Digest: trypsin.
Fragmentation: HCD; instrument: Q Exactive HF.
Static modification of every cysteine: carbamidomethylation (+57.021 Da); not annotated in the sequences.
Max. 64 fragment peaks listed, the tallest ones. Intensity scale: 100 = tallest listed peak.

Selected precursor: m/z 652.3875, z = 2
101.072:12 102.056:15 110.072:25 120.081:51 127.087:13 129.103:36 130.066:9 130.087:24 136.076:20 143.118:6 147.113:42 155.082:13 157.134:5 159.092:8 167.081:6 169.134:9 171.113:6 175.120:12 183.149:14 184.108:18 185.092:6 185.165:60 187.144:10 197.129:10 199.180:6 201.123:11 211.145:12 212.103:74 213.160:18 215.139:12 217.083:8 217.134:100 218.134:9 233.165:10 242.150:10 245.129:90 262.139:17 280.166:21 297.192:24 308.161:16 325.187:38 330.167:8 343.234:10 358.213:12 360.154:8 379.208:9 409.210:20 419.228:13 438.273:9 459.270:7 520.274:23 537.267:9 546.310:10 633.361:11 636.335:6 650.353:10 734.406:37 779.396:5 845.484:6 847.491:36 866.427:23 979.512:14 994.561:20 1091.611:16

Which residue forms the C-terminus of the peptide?
Lysine, K.

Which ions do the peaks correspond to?
120.081 immonium F, 129.103 y1-H2O, 130.087 y1-NH3, 147.113 y1, 185.165 a2, 213.160 b2, 358.213 internal IPF, 419.228 y4, 520.274 y5, 546.310 y10^2, 633.361 y6, 734.406 y7, 847.491 y8, 994.561 y9, 1091.611 y10

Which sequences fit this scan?
VIPFITLTGNTK
Probability: 99%
Lower-ranked matches: n/a

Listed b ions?
b2.

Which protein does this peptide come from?
Evolutionarily conserved signaling intermediate in Toll pathway, mitochondrial (CELE_Y17G9B.5, Q9N580, Caenorhabditis elegans), residues 251 to 262.

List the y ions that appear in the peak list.
y1, y4, y5, y6, y7, y8, y9 and y10.